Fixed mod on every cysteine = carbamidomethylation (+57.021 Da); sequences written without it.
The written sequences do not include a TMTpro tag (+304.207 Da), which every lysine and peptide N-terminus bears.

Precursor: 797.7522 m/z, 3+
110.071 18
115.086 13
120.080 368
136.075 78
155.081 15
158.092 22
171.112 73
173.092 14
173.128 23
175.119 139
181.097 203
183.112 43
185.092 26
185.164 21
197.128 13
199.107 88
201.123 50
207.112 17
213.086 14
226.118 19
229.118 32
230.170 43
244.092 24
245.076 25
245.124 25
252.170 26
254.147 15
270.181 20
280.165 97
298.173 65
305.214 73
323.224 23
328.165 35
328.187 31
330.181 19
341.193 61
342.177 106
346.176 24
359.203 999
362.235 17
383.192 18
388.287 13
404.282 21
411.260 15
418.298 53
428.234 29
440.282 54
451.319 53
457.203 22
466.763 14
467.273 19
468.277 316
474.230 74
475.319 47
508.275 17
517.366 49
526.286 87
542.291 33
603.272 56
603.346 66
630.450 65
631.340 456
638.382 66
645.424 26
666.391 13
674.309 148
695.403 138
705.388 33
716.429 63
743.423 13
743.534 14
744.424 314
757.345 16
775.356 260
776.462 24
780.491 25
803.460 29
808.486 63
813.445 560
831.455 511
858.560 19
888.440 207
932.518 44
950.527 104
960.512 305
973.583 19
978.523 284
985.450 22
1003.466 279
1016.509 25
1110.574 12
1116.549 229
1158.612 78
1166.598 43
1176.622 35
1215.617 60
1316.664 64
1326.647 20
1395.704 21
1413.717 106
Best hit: YYISFPTVLDITAEDPSR [99%]
Calculated monoisotopic mass: 2390.2330 Da | Explained intensity: 85% | Bond coverage: 16 of 17 | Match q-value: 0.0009 | Source protein: Histone acetyltransferase type B catalytic subunit (Hat1, Q8BY71) | Position in protein: 260-277 | Order not fixed by the main ion series: P16-S17
Ions assigned:
mz,ion
175.119,y1
359.203,y3
474.230,y4
603.272,y5
674.309,y6
775.356,y7
888.440,y8
1003.466,y9
1116.549,y10
1215.617,y11
1316.664,y12
1413.717,y13
468.277,b1
631.340,b2
744.424,b3
831.455,b4
978.523,b5
1176.622,b7
158.092,y1-17
245.124,y2-17
341.193,y3-18
342.177,y3-17
457.203,y4-17
757.345,y7-18
985.450,y9-18
1395.704,y13-18
813.445,b4-18
960.512,b5-18
1158.612,b7-18
440.282,a1
603.346,a2
716.429,a3
803.460,a4
950.527,a5
155.081,TA-18 internal
171.112,PT-28 internal
173.092,TA internal
173.128,IS-28 internal
181.097,PT-18 internal
183.112,IS-18 internal
185.092,PS internal
199.107,PT internal
201.123,IS internal
213.086,DP internal
229.118,LD internal
245.076,ED internal
280.165,PTV-18 internal
298.173,PTV internal
328.165,FPT-18 internal
328.187,VLD internal
346.176,FPT internal
411.260,PTVL internal
526.286,PTVLD internal
120.080,immonium F
136.075,immonium Y
305.214,tag ion

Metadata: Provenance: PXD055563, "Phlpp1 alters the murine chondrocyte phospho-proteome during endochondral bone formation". Sample: Mus musculus. Sample details: material: chondrocytes; extract: total protein (unenriched); fraction: 12. Enzyme: trypsin. The instrument used was Orbitrap Fusion Lumos.